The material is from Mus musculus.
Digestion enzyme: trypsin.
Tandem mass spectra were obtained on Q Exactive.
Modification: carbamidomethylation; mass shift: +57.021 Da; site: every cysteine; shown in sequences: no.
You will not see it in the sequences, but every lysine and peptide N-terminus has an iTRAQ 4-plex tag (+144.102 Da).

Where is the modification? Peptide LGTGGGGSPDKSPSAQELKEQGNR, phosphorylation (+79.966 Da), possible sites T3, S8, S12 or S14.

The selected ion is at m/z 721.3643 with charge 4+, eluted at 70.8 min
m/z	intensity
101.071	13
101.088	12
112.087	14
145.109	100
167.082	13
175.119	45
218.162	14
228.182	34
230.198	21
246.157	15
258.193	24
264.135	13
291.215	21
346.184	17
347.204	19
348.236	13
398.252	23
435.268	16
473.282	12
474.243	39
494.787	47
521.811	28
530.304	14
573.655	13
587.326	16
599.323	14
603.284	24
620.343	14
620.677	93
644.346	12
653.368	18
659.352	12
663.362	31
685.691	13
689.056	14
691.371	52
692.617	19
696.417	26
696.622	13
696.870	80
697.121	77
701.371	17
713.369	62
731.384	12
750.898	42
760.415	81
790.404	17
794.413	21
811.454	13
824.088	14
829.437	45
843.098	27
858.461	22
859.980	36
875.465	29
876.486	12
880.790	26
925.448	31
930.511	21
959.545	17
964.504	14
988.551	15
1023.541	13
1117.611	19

The signal assigned to y14^3 at 620.677, y13^2 at 794.413 and y14^2 at 930.511 is compatible with S8 and not with S12. A fit to b4 at 473.282, b5 at 530.304 and b6 at 587.326 is obtained with S8 and not with T3. Localization to S8 is in line with y14^3 at 620.677, y12^2 at 750.898 and y14^2 at 930.511; localization to S14 is not. The modification is on S8: LGTGGGGS(+79.97)PDKSPSAQELKEQGNR.

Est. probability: 98%
Fragment annotation:
101.071 → immonium Q
112.087 → immonium R-NH3
145.109 → whole tag
175.119 → y1
230.198 → a1
258.193 → b1
346.184 → y3
398.252 → b3-H2O
473.282 → b4
474.243 → y4
494.787 → y7^2
530.304 → b5
587.326 → b6
599.323 → b11-H3PO4^2
603.284 → y5
620.677 → y14^3
644.346 → b7
691.371 → y16^3
696.870 → p-H3PO4^4
697.121 → p-H3PO4^4 iso1
713.369 → b8-H3PO4
750.898 → y12^2
794.413 → y13^2
858.461 → y6-NH3
925.448 → b10-H3PO4
930.511 → y14^2
1117.611 → y8